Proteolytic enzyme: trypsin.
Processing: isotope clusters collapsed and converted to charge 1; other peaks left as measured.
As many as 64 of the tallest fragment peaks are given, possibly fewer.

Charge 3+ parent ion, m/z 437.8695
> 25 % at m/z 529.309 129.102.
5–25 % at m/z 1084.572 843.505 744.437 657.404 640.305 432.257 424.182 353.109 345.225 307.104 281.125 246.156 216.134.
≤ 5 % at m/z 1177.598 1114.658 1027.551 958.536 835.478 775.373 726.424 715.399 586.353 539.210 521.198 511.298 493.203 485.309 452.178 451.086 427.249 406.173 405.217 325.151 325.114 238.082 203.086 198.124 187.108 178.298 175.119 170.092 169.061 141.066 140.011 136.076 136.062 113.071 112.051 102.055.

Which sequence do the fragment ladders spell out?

Precursor m/z 437.8695, charge 3+, neutral mass 1310.587 Da.

The y-ion series, read from the C-terminus, with a start of 19.018 (water plus a proton):
y1 175.119: +156.101 = R
y2 246.156: +71.037 = A
y3 345.225: +99.069 = V
y4 432.257: +87.032 = S
y5 529.309: +97.052 = P
y6 657.404: +128.095 = K
y7 744.437: +87.033 = S
y8 843.505: +99.068 = V
y9 958.536: +115.031 = D
Interval from the last y ion to the full peptide (MH+): 353.06 = a gap that this step does not resolve

So far the sequence reads [gap 353.06]DVSKPSVAR, with masses in place of the unread parts.

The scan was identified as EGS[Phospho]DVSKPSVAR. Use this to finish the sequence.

EGS[Phospho] accounts for the 353.06 gap (calc. 353.062).
Peptide mass: 1310.587 Da (calculated).

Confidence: 99%
Peak annotations: a1 = 102.055 | b2-H2O = 169.061 | y1 = 175.119 | int(VS) = 187.108 | int(SK-H2O) = 198.124 | int(SK) = 216.134 | y2 = 246.156 | y3 = 345.225 | y4 = 432.257 | b4-H2O = 451.086 | y5-H2O = 511.298 | y5 = 529.309 | y6 = 657.404 | y7-H2O = 726.424 | y7 = 744.437 | y8 = 843.505 | y9 = 958.536 | y10-H3PO4 = 1027.551 | y11-H3PO4 = 1084.572